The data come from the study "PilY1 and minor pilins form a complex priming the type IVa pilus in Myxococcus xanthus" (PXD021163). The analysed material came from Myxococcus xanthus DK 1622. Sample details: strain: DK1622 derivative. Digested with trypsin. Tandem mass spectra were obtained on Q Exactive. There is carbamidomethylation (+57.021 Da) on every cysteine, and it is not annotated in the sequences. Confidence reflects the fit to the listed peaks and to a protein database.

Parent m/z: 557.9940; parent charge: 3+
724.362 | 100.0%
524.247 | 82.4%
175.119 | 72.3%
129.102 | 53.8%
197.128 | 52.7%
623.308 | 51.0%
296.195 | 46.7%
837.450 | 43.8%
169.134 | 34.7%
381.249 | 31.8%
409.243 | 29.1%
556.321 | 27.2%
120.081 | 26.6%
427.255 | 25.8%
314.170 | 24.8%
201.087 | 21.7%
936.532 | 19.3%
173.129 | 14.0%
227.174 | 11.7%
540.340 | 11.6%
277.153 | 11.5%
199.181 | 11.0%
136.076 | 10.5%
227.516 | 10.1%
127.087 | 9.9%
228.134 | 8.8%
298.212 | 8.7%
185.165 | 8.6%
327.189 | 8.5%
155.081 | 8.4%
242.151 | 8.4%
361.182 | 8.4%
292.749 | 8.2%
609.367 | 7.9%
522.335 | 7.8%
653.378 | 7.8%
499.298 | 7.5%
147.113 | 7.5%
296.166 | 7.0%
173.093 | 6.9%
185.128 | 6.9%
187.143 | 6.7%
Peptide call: EALIIPVVITVYADR - 0.99
Mods: none
Calculated mass: 1670.9607 Da
Error: -0.3 ppm
Backbone bonds with an ion: 10 of 14
Protein match: Large ribosomal subunit protein uL11 (rplK, Q1D7U7)
Location: 51-65
Taxon: Myxococcus xanthus
Order not fixed by the main ion series: E1-A2, P6-V8, A13-D14
Ion assignments:
- 136.08: Y immonium
- 169.13: int PV-CO
- 173.09: a2+
- 175.12: y1+
- 185.13: int AL
- 197.13: int PV
- 199.18: int LI-CO
- 201.09: b2+
- 227.17: int LI
- 296.20: int PVV
- 298.21: int ALI
- 314.17: b3+
- 361.18: y3+
- 409.24: b4-H2O+
- 427.26: b4+
- 522.34: b5-H2O+
- 524.25: y4+
- 540.34: b5+
- 623.31: y5+
- 724.36: y6+
- 837.45: y7+